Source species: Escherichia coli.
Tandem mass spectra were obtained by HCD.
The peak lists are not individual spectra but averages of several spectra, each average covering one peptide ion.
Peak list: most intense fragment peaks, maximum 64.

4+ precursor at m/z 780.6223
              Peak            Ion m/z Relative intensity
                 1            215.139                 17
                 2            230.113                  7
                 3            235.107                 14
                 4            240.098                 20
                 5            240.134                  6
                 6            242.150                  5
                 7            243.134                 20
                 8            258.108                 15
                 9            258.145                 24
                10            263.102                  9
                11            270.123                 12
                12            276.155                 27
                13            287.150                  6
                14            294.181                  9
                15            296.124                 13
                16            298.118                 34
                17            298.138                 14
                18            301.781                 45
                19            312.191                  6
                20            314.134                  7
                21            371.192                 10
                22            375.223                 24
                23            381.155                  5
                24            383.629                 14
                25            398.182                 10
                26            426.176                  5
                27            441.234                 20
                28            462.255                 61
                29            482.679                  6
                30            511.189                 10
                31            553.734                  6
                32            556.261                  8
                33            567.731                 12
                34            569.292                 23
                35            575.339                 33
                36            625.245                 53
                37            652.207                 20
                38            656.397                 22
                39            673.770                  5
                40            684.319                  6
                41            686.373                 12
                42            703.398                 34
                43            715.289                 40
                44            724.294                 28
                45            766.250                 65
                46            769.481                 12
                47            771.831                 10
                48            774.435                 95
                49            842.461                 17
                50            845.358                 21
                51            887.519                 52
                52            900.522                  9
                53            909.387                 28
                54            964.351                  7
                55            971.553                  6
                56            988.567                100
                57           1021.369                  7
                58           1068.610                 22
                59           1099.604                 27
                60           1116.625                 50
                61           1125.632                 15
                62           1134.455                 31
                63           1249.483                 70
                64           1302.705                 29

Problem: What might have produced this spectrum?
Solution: HGC(cam)C(cam)HNPTGIDPTLEQWQTLAQLSVEK
Match probability: 0.99
Close rivals: none close

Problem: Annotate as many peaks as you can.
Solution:
- 276.155: y(2)+
- 375.223: y(3)+
- 462.255: y(4)+
- 575.339: y(5)+
- 703.398: y(6)+
- 774.435: y(7)+
- 887.519: y(8)+
- 988.567: y(9)+
- 1116.625: y(10)+
- 1302.705: y(11)+
- 652.207: b(5)+
- 766.250: b(6)+
- 383.629: b(6)++
- 964.351: b(8)+
- 482.679: b(8)++
- 1021.369: b(9)+
- 511.189: b(9)++
- 1134.455: b(10)+
- 567.731: b(10)++
- 1249.483: b(11)+
- 625.245: b(11)++
- 673.770: b(12)++
- 724.294: b(13)++
- 845.358: b(15)++
- 909.387: b(16)++
- 258.145: y(2)-H2O+
- 686.373: y(6)-NH3+
- 1099.604: y(10)-NH3+
- 715.289: b(13)-H2O++
- 771.831: b(14)-H2O++
- 215.139: int. TL
- 230.113: int. QT
- 240.098: int. EQ-H2O
- 242.150: int. QL
- 243.134: int. LE
- 258.108: int. EQ
- 294.181: int. PTL-H2O
- 296.124: int. DPT-H2O
- 312.191: int. PTL
- 314.134: int. DPT
- 371.192: int. LEQ
- 441.234: int. PTLE
- 569.292: int. PTLEQ

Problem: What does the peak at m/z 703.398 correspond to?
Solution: m/z 703.398 = y(6)+; the last 6 residues (QLSVEK), charge 1+.